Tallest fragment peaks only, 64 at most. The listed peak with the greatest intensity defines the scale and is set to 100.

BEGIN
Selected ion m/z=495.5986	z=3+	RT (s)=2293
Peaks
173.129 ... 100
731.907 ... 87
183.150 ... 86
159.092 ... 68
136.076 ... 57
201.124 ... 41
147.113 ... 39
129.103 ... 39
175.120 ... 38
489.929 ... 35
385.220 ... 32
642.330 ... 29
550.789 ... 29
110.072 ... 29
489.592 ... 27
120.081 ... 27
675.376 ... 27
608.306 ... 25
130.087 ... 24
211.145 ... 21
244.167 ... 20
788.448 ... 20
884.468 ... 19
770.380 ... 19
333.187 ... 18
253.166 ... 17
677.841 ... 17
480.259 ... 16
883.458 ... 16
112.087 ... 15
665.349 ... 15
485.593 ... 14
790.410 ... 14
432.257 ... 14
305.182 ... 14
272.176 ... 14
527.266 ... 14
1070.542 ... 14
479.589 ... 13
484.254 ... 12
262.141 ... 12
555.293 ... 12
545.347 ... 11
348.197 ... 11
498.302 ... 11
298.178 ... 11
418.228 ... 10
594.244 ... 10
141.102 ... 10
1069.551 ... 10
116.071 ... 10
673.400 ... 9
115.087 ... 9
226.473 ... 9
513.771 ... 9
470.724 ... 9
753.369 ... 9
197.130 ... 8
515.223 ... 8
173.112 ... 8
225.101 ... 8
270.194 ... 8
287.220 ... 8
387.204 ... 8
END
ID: IRDLYEQIVASR and a sodium ion in place of a proton (+21.982 Da), position not fixed by the fragments
Match probability: 0.90
Next best: none found
Identified fragments: 112.087 (R-NH3 immonium) | 136.076 (Y immonium) | 175.120 (y1) | 253.166 (b2-NH3) | 270.194 (b2) | 333.187 (y3) | 385.220 (b3) | 432.257 (y4) | 470.724 (b7(2+)) | 489.592 (p-H2O(3+)) | 489.929 (p-NH3(3+)) | 498.302 (b4) | 527.266 (b8(2+)) | 545.347 (y5) | 550.789 (y9(2+)) | 608.306 (y10(2+)) | 673.400 (y6) | 677.841 (y11-NH3(2+))

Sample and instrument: The protease used was trypsin. Fragmentation technique: HCD.